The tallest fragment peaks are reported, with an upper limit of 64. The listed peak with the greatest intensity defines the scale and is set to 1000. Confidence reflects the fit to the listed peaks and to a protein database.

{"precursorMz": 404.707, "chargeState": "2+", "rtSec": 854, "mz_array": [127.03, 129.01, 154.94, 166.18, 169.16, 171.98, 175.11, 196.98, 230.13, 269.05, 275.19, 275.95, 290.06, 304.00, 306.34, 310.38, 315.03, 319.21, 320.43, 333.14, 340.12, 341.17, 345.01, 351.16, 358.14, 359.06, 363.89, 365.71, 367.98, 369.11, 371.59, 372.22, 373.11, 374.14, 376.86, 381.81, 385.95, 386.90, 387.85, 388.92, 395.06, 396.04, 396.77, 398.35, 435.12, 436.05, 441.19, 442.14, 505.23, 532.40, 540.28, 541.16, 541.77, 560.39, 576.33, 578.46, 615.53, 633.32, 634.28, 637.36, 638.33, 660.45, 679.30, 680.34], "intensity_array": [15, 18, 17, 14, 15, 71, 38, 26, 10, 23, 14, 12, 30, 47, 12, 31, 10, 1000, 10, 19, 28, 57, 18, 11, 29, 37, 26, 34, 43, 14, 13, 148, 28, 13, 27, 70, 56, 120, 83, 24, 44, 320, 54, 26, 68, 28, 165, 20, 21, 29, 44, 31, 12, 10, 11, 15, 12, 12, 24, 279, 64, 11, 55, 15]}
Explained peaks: 171.98 -> b(2); 175.11 -> y(1); 269.05 -> b(3); 319.21 -> y(5)(2+); 396.04 -> parent-H2O(2+); 441.19 -> y(3); 442.14 -> y(3) iso1; 505.23 -> b(5); 540.28 -> y(4); 634.28 -> b(6); 637.36 -> y(5); 638.33 -> y(5) iso1
Putative peptide: GNPVHER
Confidence: very strong, 98%
Elemental formula: C33H53N13O11
Intensity explained: 56%
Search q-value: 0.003
Protein match: homocysteine desulfhydrase (HNR31_003105, A0A7W0C047)
Taxon: Thermaerobacillus caldiproteolyticus
Observed mass: 807.399 Da
Stretches of unproven order: G1-N2

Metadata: Sample organism: Thermaerobacillus caldiproteolyticus. Culture supernatant after 12 h at 55°C in casein medium; proteins precipitated with TCA/acetone, denatured in guanidine-HCl, reduced, alkylated, trypsin digested, ZipTip C18 desalted; LC-MS/MS on LTQ Orbitrap Elite. Experimental condition: strain: 1A02591; material: culture supernatant (secretome); medium: casein medium (0.3% casein, 0.2% yeast extract, artificial seawater, pH 7.5); time: 12 h growth at 55°C; extract: TCA/acetone precipitated proteins, trypsin digest; genome: JAEILW000000000. Proteins were digested with trypsin. For these measurements the instrument was LTQ Orbitrap Elite and fragmentation was done by CID. Fragment m/z values are accurate only to about 0.5.